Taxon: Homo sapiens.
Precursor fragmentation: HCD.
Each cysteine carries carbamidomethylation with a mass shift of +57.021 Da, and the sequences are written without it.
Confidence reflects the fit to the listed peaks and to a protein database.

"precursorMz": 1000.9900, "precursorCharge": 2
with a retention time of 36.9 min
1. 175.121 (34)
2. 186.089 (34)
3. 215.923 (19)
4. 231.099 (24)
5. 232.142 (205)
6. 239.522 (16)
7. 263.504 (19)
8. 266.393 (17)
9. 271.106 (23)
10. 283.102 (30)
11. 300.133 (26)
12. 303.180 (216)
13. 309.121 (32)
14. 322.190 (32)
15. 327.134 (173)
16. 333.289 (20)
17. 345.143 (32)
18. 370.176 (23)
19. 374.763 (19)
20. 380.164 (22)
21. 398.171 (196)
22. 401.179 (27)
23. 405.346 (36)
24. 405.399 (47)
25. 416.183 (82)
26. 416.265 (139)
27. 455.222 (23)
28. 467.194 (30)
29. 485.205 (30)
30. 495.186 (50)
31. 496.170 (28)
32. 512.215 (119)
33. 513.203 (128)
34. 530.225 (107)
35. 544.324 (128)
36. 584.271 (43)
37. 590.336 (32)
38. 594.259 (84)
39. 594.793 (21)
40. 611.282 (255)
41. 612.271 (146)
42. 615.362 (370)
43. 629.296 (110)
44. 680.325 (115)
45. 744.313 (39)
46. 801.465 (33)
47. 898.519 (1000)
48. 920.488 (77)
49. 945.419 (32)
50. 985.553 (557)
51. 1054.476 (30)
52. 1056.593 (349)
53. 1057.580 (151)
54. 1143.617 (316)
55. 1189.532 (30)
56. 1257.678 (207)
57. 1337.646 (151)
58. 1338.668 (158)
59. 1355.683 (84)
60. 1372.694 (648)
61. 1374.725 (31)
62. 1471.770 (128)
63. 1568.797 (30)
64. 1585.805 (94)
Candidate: ETNANVDNSASPSVAQLAGR (99%)
Modifications: none
Theoretical neutral mass: 1999.9559 Da
Share of listed intensity explained: 76%
Protein: CapZ-interacting protein (RCSD1, Q6JBY9)
Residues: 7-26
Protein's organism: Homo sapiens
Precursor neutral mass: 1999.965 Da
Order taken from the database: E1-T2, D7-N8, S13-V14
Interpreted peaks: y1 (175.121), NA internal (186.089), b2 (231.099), y2 (232.142), NAN internal (300.133), y3 (303.180), b3-18 (327.134), b3 (345.143), b4-18 (398.171), TNAN internal (401.179), b4 (416.183), y4 (416.265), b5-18 (512.215), b5-17 (513.203), b5 (530.225), y5 (544.324), b6-18 (611.282), b6-17 (612.271), y6 (615.362), b6 (629.296), y8 (801.465), y9 (898.519), y10 (985.553), y11 (1056.593), y12 (1143.617), y14 (1372.694), y15 (1471.770), y16 (1585.805)